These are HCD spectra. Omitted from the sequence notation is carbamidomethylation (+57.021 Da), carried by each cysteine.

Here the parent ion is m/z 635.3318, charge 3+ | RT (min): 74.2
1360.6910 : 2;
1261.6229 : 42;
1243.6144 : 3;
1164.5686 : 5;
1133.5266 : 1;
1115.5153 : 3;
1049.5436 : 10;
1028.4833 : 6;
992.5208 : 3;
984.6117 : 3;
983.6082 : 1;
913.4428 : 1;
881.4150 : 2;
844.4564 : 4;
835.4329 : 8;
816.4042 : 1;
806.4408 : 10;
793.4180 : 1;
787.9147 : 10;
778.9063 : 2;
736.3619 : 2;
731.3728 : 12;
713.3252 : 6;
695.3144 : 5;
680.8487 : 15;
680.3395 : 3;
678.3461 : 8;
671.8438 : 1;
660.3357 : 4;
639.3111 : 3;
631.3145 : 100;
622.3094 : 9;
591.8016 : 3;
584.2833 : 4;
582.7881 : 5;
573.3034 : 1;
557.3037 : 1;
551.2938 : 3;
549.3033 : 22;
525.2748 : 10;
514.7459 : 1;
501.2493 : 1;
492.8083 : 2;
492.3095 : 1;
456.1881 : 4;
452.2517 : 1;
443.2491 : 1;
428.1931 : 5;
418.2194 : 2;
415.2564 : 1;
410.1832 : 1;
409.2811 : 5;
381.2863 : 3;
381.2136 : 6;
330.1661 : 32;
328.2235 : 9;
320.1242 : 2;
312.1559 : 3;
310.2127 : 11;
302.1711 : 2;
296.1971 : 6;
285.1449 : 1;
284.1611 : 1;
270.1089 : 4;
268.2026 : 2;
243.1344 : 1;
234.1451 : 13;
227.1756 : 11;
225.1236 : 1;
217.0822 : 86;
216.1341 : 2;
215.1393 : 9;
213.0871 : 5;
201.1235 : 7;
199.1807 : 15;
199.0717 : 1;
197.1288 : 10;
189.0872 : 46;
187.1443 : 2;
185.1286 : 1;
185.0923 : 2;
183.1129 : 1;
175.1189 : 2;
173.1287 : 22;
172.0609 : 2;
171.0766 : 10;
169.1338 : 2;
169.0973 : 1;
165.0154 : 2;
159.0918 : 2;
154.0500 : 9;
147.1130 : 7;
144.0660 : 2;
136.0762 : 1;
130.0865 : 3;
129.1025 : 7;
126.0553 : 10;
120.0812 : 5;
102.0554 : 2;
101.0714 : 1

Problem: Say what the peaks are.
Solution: immonium E at 102.0554, immonium F at 120.0812, y1-H2O at 129.1025, y1-NH3 at 130.0865, y1 at 147.1130, immonium W at 159.0918, internal PA at 169.0973, internal VP-CO at 169.1338, internal TV-CO at 173.1287, internal TV-H2O at 183.1129, internal PD-CO at 185.0923, internal LT-CO at 187.1443, a2 at 189.0872, internal VP at 197.1288, b2-H2O at 199.0717, internal LL-CO at 199.1807, internal TV at 201.1235, internal PD at 213.0871, internal LT at 215.1393, y2-H2O at 216.1341, b2 at 217.0822, internal EL-H2O at 225.1236, internal LL at 227.1756, y2 at 234.1451, internal EL at 243.1344, internal PDG at 270.1089, a3 at 302.1711, internal LLT-H2O at 310.2127, b3-H2O at 312.1559, internal LLT at 328.2235, b3 at 330.1661, y3 at 381.2136, a4 at 415.2564, b4 at 443.2491, y4 at 452.2517, internal PDGW at 456.1881, internal GWKE at 501.2493, y9++ at 525.2748, y5 at 549.3033, y10++ at 582.7881, internal PDGWK at 584.2833, y11-H2O++ at 622.3094, y11++ at 631.3145, y6-H2O at 660.3357, y12-H2O++ at 671.8438, y6 at 678.3461, y12++ at 680.8487, internal PDGWKE at 713.3252, y13++ at 731.3728, y14-H2O++ at 778.9063, y14++ at 787.9147, y7 at 806.4408, y15++ at 844.4564, y8 at 992.5208, y9 at 1049.5436, y10 at 1164.5686, y11-H2O at 1243.6144, y11 at 1261.6229, y12 at 1360.6910

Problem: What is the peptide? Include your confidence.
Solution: SELLTVPDGWKEPAFSK [0.99]

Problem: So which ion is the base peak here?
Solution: m/z: 631.3145 | Ion: y11++ | Description: the last 11 residues (PDGWKEPAFSK), charge 2+

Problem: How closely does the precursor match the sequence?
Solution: The calculated m/z equals 635.3315; accordingly, the error equals +0.4 ppm.

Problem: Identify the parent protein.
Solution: KRR1 small subunit processome component homolog (KRR1, Q13601), residues 31 to 47.

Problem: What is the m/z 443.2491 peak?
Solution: The identity of the m/z 443.2491 peak is b4: the first 4 residues (SELL), charge 1+.